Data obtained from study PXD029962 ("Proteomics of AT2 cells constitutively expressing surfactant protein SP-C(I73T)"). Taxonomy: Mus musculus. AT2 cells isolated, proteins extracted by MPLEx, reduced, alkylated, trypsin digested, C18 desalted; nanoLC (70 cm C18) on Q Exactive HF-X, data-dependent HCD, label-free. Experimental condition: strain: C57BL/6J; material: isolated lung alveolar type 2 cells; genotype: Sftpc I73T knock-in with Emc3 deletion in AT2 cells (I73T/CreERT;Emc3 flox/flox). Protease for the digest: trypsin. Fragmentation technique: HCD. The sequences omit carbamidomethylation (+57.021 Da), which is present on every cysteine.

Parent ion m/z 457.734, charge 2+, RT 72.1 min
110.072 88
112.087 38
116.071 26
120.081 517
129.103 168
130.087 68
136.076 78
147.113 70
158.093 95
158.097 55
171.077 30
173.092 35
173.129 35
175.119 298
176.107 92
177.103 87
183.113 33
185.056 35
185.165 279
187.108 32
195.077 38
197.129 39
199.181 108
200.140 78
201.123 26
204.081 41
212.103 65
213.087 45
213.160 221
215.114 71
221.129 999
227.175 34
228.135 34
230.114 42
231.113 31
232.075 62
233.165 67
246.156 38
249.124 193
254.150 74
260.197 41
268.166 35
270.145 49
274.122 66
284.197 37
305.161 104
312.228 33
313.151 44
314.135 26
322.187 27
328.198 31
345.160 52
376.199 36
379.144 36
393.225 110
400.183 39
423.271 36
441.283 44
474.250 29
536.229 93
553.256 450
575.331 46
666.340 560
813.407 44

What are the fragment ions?
112.087 is imm. R-NH3, 120.081 is imm. F, 158.093 is y1-NH3, 175.119 is y1, 204.081 is internal CA-CO, 221.129 is a2, 231.113 is b2-H2O, 232.075 is internal CA, 249.124 is b2, 274.122 is internal IC, 305.161 is y2-NH3, 322.187 is y2, 345.160 is internal ICA, 376.199 is y3-NH3, 379.144 is internal CAF, 393.225 is y3, 536.229 is y4-NH3, 553.256 is y4, 666.340 is y5, 813.407 is y6

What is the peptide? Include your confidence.
TFICAFR 99%

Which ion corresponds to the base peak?
m/z 221.129 represents a2, namely the first 2 residues (TF), charge 1+, minus CO.

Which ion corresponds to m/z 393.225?
The signal at m/z 393.225 corresponds to y3, namely the last 3 residues (AFR), charge 1+.